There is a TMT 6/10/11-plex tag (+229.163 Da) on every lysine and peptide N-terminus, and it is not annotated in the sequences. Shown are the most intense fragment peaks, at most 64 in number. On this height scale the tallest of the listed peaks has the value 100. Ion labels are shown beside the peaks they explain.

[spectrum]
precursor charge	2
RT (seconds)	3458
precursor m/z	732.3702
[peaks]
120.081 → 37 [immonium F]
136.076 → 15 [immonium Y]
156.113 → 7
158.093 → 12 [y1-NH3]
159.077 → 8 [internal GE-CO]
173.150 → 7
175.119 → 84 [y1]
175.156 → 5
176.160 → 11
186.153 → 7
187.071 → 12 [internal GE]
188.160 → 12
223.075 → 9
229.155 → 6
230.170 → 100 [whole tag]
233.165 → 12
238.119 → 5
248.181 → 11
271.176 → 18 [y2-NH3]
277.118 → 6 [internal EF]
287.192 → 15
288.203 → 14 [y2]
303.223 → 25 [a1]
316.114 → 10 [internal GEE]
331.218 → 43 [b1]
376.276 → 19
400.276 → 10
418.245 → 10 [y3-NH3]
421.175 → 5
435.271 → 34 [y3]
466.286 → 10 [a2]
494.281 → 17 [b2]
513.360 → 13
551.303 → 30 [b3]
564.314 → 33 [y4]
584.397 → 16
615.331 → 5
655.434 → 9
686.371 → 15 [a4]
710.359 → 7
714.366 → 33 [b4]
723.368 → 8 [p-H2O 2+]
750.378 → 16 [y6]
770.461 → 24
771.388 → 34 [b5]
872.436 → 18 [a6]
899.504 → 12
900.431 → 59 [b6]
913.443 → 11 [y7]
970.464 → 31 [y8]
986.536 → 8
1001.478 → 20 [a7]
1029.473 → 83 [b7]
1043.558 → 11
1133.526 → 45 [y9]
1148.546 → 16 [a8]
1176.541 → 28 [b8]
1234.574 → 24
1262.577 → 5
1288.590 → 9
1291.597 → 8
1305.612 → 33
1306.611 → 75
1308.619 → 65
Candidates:
1) TYGYGEEFIR (prob. 0.99)
PTMs: only the fixed ones | Molecular formula: C65[13C]4H99N14[15N]O20 | Calculated mass: 1462.7295 Da | Intensity explained: 67% | Bond coverage: 9 of 9 | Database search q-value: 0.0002 | Order taken from the database: none

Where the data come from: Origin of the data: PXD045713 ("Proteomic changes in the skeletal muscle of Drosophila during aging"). Sample: Drosophila melanogaster. Sample details: run type: fraction series; strain: w1118; material: thorax (skeletal muscle), male; mixed conditions: age 1 week and 8 weeks; fraction: 13. Cleaved with trypsin. Recorded with HCD fragmentation (instrument: Orbitrap Fusion).